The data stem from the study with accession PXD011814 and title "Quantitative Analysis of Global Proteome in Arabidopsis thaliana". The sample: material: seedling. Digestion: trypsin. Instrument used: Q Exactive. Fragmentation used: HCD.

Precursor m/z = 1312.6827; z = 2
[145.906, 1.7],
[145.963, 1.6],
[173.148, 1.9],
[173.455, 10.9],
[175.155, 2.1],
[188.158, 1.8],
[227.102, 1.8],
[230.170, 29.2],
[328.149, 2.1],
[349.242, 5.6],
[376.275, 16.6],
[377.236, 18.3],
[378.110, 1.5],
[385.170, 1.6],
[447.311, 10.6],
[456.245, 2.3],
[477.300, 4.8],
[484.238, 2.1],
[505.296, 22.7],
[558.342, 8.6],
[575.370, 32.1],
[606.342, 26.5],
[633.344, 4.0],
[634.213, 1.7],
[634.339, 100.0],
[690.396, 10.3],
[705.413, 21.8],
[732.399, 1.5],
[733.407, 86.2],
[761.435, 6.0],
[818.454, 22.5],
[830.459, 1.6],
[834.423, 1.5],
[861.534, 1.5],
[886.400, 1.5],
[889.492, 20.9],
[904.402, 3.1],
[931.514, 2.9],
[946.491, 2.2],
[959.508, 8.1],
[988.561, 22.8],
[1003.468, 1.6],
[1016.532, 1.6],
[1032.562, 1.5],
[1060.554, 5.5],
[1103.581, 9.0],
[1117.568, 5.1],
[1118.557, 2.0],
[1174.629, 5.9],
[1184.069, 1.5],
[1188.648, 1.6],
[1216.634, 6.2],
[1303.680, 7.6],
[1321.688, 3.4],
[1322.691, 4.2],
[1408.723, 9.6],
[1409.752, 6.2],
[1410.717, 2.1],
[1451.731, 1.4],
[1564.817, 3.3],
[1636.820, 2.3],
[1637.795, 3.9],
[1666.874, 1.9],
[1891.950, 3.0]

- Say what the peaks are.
  376.275: y1
447.311: y2
575.370: y3
690.396: y4
761.435: y5
818.454: y6
889.492: y7
988.561: y8
1103.581: y9
1174.629: y10
1321.688: y11
1408.723: y12
1564.817: y14
1891.950: y17
946.491: y17++
377.236: b1
505.296: b2
634.339: b3
733.407: b4
830.459: b5
959.508: b6
1060.554: b7
1117.568: b8
1216.634: b9
1303.680: b10
1636.820: b13
558.342: y3-NH3
349.242: a1
477.300: a2
606.342: a3
705.413: a4
1188.648: a9
227.102: int PE
328.149: int PET
385.170: int PETG
484.238: int PETGV
230.170: cleaved tag
1322.691: y11 M+1

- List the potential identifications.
  * [+229.1629]-FQEVPETGVSFADVAGADQAK[+229.1629] (confidence 99%)